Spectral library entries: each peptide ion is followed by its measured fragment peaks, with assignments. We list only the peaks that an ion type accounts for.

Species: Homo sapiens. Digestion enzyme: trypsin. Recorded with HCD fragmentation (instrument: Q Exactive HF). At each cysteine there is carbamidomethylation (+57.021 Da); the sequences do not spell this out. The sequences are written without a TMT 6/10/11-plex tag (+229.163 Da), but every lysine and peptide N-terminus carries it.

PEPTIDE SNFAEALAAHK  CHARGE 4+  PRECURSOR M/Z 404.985
• 120.0810;100 imm F
• 431.2451;80 b2
• 376.2757;57 y1
• 257.1709;41 y2²⁺
• 230.1703;40 tag ion
• 513.3348;33 y2
• 550.3189;31 a3
• 578.3140;30 b3
• 317.2021;26 b1
• 201.0870;26 internal-AE
• 110.0716;26 imm H
• 403.2503;21 a2
• 584.3721;18 y3
• 173.0922;14 internal-AE-CO
• 655.4089;14 y4
• 292.6895;12 y3²⁺
• 328.2081;12 y4²⁺
• 157.1336;11 internal-AL-CO
• 185.1286;10 internal-AL
• 272.1241;8 internal-AEA
• 296.1604;8 internal-EAL-H2O
• 289.2073;7 a1
• 183.0766;6 internal-AE-H2O
• 413.2347;6 b2-H2O
• 256.1655;5 internal-ALA
• 209.1034;5 internal-AH
• 314.1710;5 internal-EAL
• 384.7505;4 y5²⁺
• 649.3502;3 b4
• 181.1085;3 internal-AH-CO
Match confidence: confident

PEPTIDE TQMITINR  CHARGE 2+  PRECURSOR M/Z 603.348
• 230.1701;100 tag ion
• 590.3171;69 b3
• 175.1190;56 y1
• 459.2765;45 b2
• 703.4008;35 b4
• 804.4490;34 b5
• 272.1354;23 y2-NH3
• 331.2164;18 b1
• 786.4386;17 b5-H2O
• 562.3220;16 a3
• 158.0925;15 y1-NH3
• 303.2225;14 a1
• 875.4747;13 y7
• 187.1441;13 internal-IT-CO
• 747.4188;11 y6
• 503.2941;11 y4
• 112.0873;10 imm R-NH3
• 215.1391;10 internal-IT
• 431.2819;8 a2
• 616.3781;8 y5
Match confidence: confident